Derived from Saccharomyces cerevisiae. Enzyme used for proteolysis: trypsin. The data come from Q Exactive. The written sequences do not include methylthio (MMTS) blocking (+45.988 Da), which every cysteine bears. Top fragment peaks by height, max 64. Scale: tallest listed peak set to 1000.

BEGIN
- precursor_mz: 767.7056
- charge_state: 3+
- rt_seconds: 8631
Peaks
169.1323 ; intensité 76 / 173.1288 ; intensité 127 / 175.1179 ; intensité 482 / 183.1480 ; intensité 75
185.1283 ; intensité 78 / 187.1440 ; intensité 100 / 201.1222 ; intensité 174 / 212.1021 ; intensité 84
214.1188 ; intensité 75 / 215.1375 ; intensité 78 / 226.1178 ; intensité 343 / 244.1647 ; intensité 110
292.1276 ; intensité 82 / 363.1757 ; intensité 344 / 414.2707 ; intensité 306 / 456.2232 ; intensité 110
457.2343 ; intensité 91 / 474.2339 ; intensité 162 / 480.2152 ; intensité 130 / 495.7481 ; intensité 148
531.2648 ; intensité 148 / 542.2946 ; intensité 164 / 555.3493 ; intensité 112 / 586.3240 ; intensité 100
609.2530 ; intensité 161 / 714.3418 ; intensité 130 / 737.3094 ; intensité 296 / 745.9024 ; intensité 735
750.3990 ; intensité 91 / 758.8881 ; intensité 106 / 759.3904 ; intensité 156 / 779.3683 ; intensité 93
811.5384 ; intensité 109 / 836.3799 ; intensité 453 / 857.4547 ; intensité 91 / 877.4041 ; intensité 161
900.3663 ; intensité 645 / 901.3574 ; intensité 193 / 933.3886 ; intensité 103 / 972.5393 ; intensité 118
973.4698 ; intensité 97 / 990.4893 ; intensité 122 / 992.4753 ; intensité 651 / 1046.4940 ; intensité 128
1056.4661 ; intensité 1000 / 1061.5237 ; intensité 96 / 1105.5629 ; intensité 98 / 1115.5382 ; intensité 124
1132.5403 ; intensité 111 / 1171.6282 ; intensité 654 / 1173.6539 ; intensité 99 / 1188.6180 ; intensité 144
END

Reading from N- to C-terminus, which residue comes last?
Lysine, i.e. K.

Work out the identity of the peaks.
y4 = 480.2152 | y5 +E = 609.2530 | y6 +Q = 737.3094 | y7 +Y = 900.3663 | y9 +GV = 1056.4661 | b2 +VN = 214.1188 | b7 = 714.3418 | b8 +Y = 877.4041 | b9 +L = 990.4893 | b10 +A = 1061.5237 | y2-17 = 201.1222 | y7-64 = 836.3799 | b9-17 = 973.4698 | b11-17 = 1115.5382

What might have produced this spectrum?
* VNQGSLDYLAALGVYQEDM[Oxidation]AK (99%)

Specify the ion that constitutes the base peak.
The identity of the m/z 1056.4661 peak is y9: the last 9 residues (GVYQEDMAK), charge 1+.